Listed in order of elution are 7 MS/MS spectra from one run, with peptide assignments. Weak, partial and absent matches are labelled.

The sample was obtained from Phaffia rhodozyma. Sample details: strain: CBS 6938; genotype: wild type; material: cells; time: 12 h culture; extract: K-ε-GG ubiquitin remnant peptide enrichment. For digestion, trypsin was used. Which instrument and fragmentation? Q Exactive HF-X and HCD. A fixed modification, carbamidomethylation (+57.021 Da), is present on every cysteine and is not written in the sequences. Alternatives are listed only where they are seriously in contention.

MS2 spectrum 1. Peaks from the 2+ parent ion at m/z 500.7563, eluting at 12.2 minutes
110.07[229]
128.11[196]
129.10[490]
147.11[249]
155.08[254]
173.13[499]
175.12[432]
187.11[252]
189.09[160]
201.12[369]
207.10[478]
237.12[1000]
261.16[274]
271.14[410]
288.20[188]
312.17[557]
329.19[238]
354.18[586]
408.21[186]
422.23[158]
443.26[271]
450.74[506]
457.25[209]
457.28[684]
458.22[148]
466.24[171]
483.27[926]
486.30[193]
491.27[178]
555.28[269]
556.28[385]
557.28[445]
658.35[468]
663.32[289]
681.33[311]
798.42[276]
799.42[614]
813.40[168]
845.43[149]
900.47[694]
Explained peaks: 173.13 -> a2; 207.10 -> y2; 201.12 -> b2; 681.33 -> b6; 110.07 -> Imm-H; 466.24 -> b4; 189.09 -> y2-H2O
Hits:
* TVHQNTITS - strong
Modifications: none
Theoretical neutral mass: 999.4985 Da
Precursor mass error: -0.5 ppm
Share of listed intensity explained: 15%
Bond coverage: 4 of 8
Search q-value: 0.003
Protein match: Actin-related protein 2/3 complex subunit (A0A0F7SIZ5)

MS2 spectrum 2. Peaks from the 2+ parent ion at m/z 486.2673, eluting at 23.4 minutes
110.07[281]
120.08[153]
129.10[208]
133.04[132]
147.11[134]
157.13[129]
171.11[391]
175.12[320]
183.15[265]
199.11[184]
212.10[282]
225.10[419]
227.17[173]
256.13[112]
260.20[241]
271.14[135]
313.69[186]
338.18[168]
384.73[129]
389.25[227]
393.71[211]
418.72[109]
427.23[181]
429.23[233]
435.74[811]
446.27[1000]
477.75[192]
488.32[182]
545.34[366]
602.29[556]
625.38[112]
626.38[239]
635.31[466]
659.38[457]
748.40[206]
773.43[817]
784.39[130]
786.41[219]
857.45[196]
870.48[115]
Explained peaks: 446.27 -> y4; 773.43 -> y7; 435.74 -> y8^2; 659.38 -> y6; 171.11 -> a2; 545.34 -> y5; 175.12 -> y1; 212.10 -> int PN; 389.25 -> y3; 477.75 -> precursor-NH3^2; 199.11 -> b2; 427.23 -> y8-NH3^2; 271.14 -> int NVG; 870.48 -> y8
Hits:
* TPNNVGTLR - very strong
Modifications: none
Theoretical neutral mass: 970.5196 Da
Precursor mass error: +0.5 ppm
Share of listed intensity explained: 50%
Bond coverage: 7 of 8
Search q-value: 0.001
Protein match: Predicted N-acetyltransferase (A0A0F7SKX9)

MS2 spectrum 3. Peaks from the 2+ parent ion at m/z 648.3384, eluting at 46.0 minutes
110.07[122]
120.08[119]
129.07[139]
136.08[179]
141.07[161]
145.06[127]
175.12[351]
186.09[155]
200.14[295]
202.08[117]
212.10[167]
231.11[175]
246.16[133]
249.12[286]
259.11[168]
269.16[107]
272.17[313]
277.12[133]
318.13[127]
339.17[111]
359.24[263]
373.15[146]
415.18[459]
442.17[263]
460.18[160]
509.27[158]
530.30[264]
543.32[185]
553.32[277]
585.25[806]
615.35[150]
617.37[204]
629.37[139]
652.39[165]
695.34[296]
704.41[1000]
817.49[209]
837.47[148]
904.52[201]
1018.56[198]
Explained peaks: 704.41 -> y5; 175.12 -> y1; 249.12 -> a2; 817.49 -> y6; 617.37 -> y4; 904.52 -> y7; 1018.56 -> y8; 259.11 -> b2-H2O; 460.18 -> b4-H2O; 373.15 -> b3-H2O; 277.12 -> b2; 120.08 -> Imm-F
Hits:
* EFNSISSLK(gg)R picked at isotope +1 - strong
Modifications: a diglycine remnant of ubiquitin on K9
Theoretical neutral mass: 1293.6677 Da
Share of listed intensity explained: 35%
Bond coverage: 6 of 9
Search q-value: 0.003
Protein match: Cep57 cep57-mt-bd: centrosome microtubule-binding domain protein (A0A0F7SNU9)

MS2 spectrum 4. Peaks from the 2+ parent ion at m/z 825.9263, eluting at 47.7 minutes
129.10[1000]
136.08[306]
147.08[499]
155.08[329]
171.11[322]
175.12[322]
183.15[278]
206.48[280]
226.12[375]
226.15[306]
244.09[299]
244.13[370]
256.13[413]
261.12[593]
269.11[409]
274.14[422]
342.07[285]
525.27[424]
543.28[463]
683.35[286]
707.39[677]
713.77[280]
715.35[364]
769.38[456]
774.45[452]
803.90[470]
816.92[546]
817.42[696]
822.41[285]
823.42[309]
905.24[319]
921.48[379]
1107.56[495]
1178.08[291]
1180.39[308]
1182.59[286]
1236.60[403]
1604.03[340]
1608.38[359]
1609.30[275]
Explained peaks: 129.10 -> y1-H2O; 707.39 -> y5; 1107.56 -> y8; 543.28 -> b5; 525.27 -> b5-H2O; 1236.60 -> y9; 921.48 -> y7; 171.11 -> b2; 823.42 -> y6 13C; 822.41 -> y6
Hits:
* IGDKEWVDGK(gg)NFK picked at isotope +1 - strong
Modifications: a diglycine remnant of ubiquitin on K10
Theoretical neutral mass: 1648.8209 Da
Share of listed intensity explained: 30%
Bond coverage: 6 of 12
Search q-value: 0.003
Protein match: Translation elongation factor EF-1 gamma (A0A0F7SRQ0)

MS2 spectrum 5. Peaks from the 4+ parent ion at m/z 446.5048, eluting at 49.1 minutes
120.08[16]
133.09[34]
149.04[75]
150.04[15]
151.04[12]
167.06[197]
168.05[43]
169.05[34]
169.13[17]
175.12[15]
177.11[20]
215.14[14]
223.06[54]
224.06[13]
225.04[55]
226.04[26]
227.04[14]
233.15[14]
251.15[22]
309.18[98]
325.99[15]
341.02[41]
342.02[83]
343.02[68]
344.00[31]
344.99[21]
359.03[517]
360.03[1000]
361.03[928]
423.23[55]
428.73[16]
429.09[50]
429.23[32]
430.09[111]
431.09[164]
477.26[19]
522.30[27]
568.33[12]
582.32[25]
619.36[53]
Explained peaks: 423.23 -> y3; 619.36 -> y5; 429.23 -> b7^2 13C; 522.30 -> y4; 582.32 -> b10^2; 251.15 -> b2; 477.26 -> b8^2; 428.73 -> b7^2; 120.08 -> Imm-F; 175.12 -> y1
Hits:
* LHTHNRPPPLPVFTR picked at isotope +1 - strong
Modifications: none
Theoretical neutral mass: 1780.9849 Da
Share of listed intensity explained: 7%
Bond coverage: 7 of 14
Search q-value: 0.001
Protein match: Acetolactate synthase (A0A0F7SGD9)

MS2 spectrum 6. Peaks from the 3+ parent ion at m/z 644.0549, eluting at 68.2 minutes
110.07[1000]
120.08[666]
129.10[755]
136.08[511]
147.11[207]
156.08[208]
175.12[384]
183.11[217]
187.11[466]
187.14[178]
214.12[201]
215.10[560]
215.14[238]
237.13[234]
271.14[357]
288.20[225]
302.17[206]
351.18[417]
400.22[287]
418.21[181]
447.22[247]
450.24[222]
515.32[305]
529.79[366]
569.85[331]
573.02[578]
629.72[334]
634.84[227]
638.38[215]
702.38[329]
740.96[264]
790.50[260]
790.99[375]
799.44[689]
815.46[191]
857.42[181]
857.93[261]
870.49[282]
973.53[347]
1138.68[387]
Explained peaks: 110.07 -> Imm-H; 129.10 -> y1-H2O; 573.02 -> y16^3; 351.18 -> b3; 1138.68 -> y11; 790.99 -> y15^2 13C; 529.79 -> b10-NH3^2; 569.85 -> y11^2; 515.32 -> y5; 740.96 -> y14^2; 790.50 -> y15^2; 450.24 -> b4; 638.38 -> precursor-NH3^3; 147.11 -> y1; 214.12 -> b2
Hits:
* (carb)-AVHVTIKPGEVIKPGTLK - very weak

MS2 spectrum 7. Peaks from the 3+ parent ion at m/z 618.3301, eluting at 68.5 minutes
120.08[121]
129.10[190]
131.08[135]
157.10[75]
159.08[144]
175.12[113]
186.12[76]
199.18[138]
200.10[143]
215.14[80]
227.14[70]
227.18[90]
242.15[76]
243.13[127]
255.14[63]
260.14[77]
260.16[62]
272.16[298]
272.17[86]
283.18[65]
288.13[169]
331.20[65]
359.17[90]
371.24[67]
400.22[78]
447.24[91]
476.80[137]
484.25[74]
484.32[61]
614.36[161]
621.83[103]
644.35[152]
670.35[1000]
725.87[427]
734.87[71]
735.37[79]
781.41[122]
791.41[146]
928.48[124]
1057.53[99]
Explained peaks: 670.35 -> y11^2; 725.87 -> y12-H2O^2; 272.16 -> b3; 644.35 -> y5; 791.41 -> b14^2; 159.08 -> b2; 199.18 -> int II-CO; 131.08 -> a2; 243.13 -> int IE; 928.48 -> y7; 781.41 -> y6; 120.08 -> Imm-F; 175.12 -> y1; 621.83 -> y10^2; 1057.53 -> y8; 227.18 -> int II; 272.17 -> y2; 215.14 -> int IE-CO; 735.37 -> y12^2 13C; 186.12 -> y3^2; 734.87 -> y12^2; 371.24 -> y3; 283.18 -> int PGK; 255.14 -> y2-NH3; 484.32 -> y4
Hits:
* SAIIEPGKEFHCIVPR - very strong
Modifications: only the fixed ones
Theoretical neutral mass: 1851.9665 Da
Precursor mass error: +1.0 ppm
Share of listed intensity explained: 72%
Bond coverage: 13 of 15
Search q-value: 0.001
Protein match: FK506-binding protein (A0A0F7SIZ7)